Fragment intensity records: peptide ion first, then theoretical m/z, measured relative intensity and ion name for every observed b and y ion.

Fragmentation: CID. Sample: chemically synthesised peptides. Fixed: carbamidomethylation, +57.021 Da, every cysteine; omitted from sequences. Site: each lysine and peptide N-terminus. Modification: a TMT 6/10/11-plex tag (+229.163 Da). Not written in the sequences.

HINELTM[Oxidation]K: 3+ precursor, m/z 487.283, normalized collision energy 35
418.745 : 1000 (b5++)
624.359 : 753 (y3+)
362.203 : 636 (b4++)
523.311 : 636 (y2+)
469.269 : 545 (b6++)
312.683 : 520 (y3++)
376.276 : 428 (y1+)
836.483 : 208 (b5+)
723.399 : 195 (b4+)
297.682 : 143 (b3++)
369.225 : 130 (y4++)
262.159 : 104 (y2++)
542.787 : 104 (b7++)
367.229 : 78 (b1+)
480.313 : 78 (b2+)
594.356 : 78 (b3+)
433.746 : 65 (y5++)
737.443 : 52 (y4+)
547.310 : 39 (y7++)
937.530 : 26 (b6+)
866.485 : 13 (y5+)

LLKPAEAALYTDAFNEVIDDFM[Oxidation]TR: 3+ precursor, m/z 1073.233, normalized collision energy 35
873.016 : 1000 (b12++)
1153.146 : 540 (b17++)
1103.612 : 510 (b16++)
908.535 : 460 (b13++)
683.447 : 410 (b9++)
764.979 : 400 (b10++)
1209.688 : 400 (b18++)
626.905 : 390 (b8++)
981.686 : 390 (b5+)
913.408 : 310 (y7+)
800.324 : 290 (y6+)
1255.562 : 250 (y10+)
1039.090 : 220 (b15++)
1324.715 : 220 (b20++)
815.503 : 210 (b11++)
1402.631 : 200 (y11+)
685.297 : 190 (y5+)
1267.201 : 190 (b19++)
555.868 : 180 (b6++)
1012.477 : 180 (y8+)
591.387 : 170 (b7++)
1473.668 : 160 (y12+)
1398.249 : 150 (b21++)
570.270 : 110 (y4+)
813.596 : 110 (b3+)
1141.519 : 110 (y9+)
1588.695 : 110 (y13+)
1689.742 : 100 (y14+)
1365.887 : 80 (b9+)
1471.767 : 80 (b22++)
983.449 : 70 (y16++)
1252.803 : 70 (b8+)
1528.950 : 70 (b10+)
1852.806 : 60 (y15+)
407.302 : 40 (b3++)
1110.729 : 40 (b6+)
1522.291 : 40 (b23++)
491.347 : 30 (b5++)
571.263 : 30 (y9++)
1181.766 : 30 (b7+)
343.254 : 20 (b1+)
423.202 : 20 (y3+)
456.338 : 20 (b2+)
506.742 : 20 (y8++)
737.338 : 20 (y12++)
1054.486 : 20 (y18++)
1154.526 : 20 (y20++)
1438.223 : 20 (y23++)
1629.998 : 20 (b11+)
1745.025 : 20 (b12+)
1816.062 : 20 (b13+)
457.208 : 10 (y7++)
845.375 : 10 (y14++)
910.649 : 10 (b4+)
926.907 : 10 (y15++)
1203.052 : 10 (y21++)
1381.681 : 10 (y22++)
1965.890 : 10 (y16+)

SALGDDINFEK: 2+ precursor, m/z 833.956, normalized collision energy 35
788.399 : 1000 (b6+)
994.541 : 980 (y6+)
879.514 : 900 (y5+)
673.372 : 880 (b5+)
1166.589 : 490 (y8+)
376.276 : 340 (y1+)
766.430 : 320 (y4+)
1291.637 : 310 (b10+)
1279.673 : 240 (y9+)
501.323 : 230 (b3+)
388.239 : 220 (b2+)
652.387 : 170 (y3+)
1015.526 : 160 (b8+)
1350.710 : 160 (y10+)
317.202 : 140 (b1+)
901.483 : 140 (b7+)
1109.568 : 140 (y7+)
505.318 : 110 (y2+)
558.345 : 110 (b4+)
1162.594 : 90 (b9+)

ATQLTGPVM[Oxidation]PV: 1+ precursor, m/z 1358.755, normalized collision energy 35
997.588 : 1000 (b8+)
1144.623 : 930 (b9+)
744.445 : 630 (b5+)
801.467 : 530 (b6+)
643.398 : 370 (b4+)
530.314 : 210 (b3+)
615.317 : 90 (y6+)
898.520 : 80 (b7+)
716.365 : 70 (y7+)
402.255 : 20 (b2+)
558.296 : 20 (y5+)
829.449 : 20 (y8+)
1241.676 : 20 (b10+)
1058.555 : 10 (y10+)

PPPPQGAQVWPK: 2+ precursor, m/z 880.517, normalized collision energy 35
473.328 : 1000 (y2+)
1287.705 : 770 (b10+)
1101.625 : 490 (b9+)
1433.810 : 430 (y11+)
659.408 : 320 (y3+)
1002.557 : 230 (b8+)
668.882 : 220 (y10++)
1336.757 : 220 (y10+)
717.409 : 180 (y11++)
376.276 : 160 (y1+)
746.440 : 120 (b5+)
803.461 : 110 (b6+)
1239.705 : 110 (y9+)
758.476 : 80 (y4+)
1014.593 : 80 (y7+)
957.572 : 40 (y6+)
424.276 : 20 (b2+)
620.356 : 20 (y9++)
886.535 : 20 (y5+)
327.223 : 10 (b1+)
1142.652 : 10 (y8+)

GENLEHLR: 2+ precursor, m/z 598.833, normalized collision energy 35
772.404 : 1000 (b5+)
455.741 : 800 (y7++)
425.262 : 580 (y3+)
909.463 : 290 (b6+)
643.361 : 210 (b4+)
1022.547 : 210 (b7+)
910.474 : 200 (y7+)
781.432 : 170 (y6+)
416.234 : 160 (b2+)
530.277 : 150 (b3+)
511.777 : 110 (b7++)
175.119 : 90 (y1+)
667.389 : 70 (y5+)
554.305 : 60 (y4+)
288.203 : 50 (y2+)
287.192 : 40 (b1+)
391.219 : 20 (y6++)

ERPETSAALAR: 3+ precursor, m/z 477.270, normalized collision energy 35
592.827 : 1000 (b9++)
536.299 : 840 (y10++)
628.346 : 630 (b10++)
588.346 : 360 (y6+)
430.277 : 270 (y4+)
371.208 : 250 (b4++)
689.394 : 250 (y7+)
175.119 : 220 (y1+)
501.314 : 200 (y5+)
915.489 : 160 (y9+)
500.767 : 150 (b7++)
258.161 : 120 (b2++)
359.213 : 120 (b1+)
458.248 : 70 (y9++)
1071.563 : 70 (b8+)
246.156 : 60 (y2+)
465.248 : 60 (b6++)
421.732 : 40 (b5++)
515.314 : 40 (b2+)
306.687 : 30 (b3++)
818.437 : 10 (y8+)
1184.647 : 10 (b9+)

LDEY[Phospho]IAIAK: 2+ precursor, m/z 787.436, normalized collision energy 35
458.281 : 1000 (b2+)
447.313 : 830 (y2+)
1127.559 : 660 (b7+)
376.276 : 510 (y1+)
1014.475 : 470 (b6+)
631.434 : 380 (y4+)
1198.596 : 370 (b8+)
1231.617 : 360 (y8+)
943.438 : 300 (b5+)
560.397 : 280 (y3+)
587.324 : 270 (b3+)
744.518 : 240 (y5+)
987.548 : 240 (y6+)
343.254 : 230 (b1+)
830.353 : 210 (b4+)
1116.590 : 200 (y7+)
558.799 : 110 (y7++)
372.763 : 20 (y5++)
316.221 : 10 (y4++)

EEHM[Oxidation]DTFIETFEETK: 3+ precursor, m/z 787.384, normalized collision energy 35
942.414 : 1000 (b13++)
877.893 : 921 (b12++)
689.313 : 895 (b9++)
735.409 : 803 (y4+)
737.387 : 724 (y10++)
739.837 : 631 (b10++)
992.938 : 579 (b14++)
606.366 : 513 (y3+)
625.314 : 487 (b3+)
477.323 : 447 (y2+)
983.525 : 434 (y6+)
568.250 : 368 (b7++)
882.477 : 368 (y5+)
376.276 : 342 (y1+)
1112.567 : 224 (y7+)
494.716 : 105 (b6++)
772.350 : 105 (b4+)
813.371 : 92 (b11++)
444.192 : 66 (b5++)
1135.493 : 66 (b7+)
1225.651 : 66 (y8+)
868.419 : 53 (y12++)
988.424 : 53 (b6+)
1248.577 : 53 (b8+)
1377.619 : 53 (b9+)
488.255 : 39 (b2+)
686.864 : 39 (y9++)
887.377 : 39 (b5+)
936.948 : 39 (y13++)
359.213 : 26 (b1+)
613.329 : 26 (y8++)
1001.469 : 26 (y14++)
1372.720 : 26 (y9+)
441.742 : 13 (y5++)

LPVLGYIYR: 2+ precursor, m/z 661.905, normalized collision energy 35
980.556 : 1000 (y8+)
343.254 : 340 (b1+)
872.544 : 90 (b6+)
985.628 : 80 (b7+)
652.460 : 60 (b4+)
709.481 : 60 (b5+)
671.351 : 40 (y5+)
784.435 : 40 (y6+)
1148.692 : 40 (b8+)
539.375 : 30 (b3+)
883.504 : 10 (y7+)

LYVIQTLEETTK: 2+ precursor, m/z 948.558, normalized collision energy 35
605.386 : 1000 (b3+)
1291.731 : 860 (y9+)
506.318 : 770 (b2+)
718.470 : 740 (b4+)
1050.588 : 680 (y7+)
846.529 : 650 (b5+)
1178.647 : 650 (y8+)
836.456 : 540 (y5+)
707.414 : 490 (y4+)
578.371 : 460 (y3+)
343.254 : 380 (b1+)
1553.862 : 380 (y11+)
1390.799 : 350 (y10+)
1189.703 : 340 (b8+)
1318.746 : 300 (b9+)
376.276 : 240 (y1+)
477.323 : 230 (y2+)
1060.660 : 160 (b7+)
1419.793 : 100 (b10+)
1520.841 : 30 (b11+)
777.435 : 20 (y11++)
589.827 : 10 (y8++)
949.540 : 10 (y6+)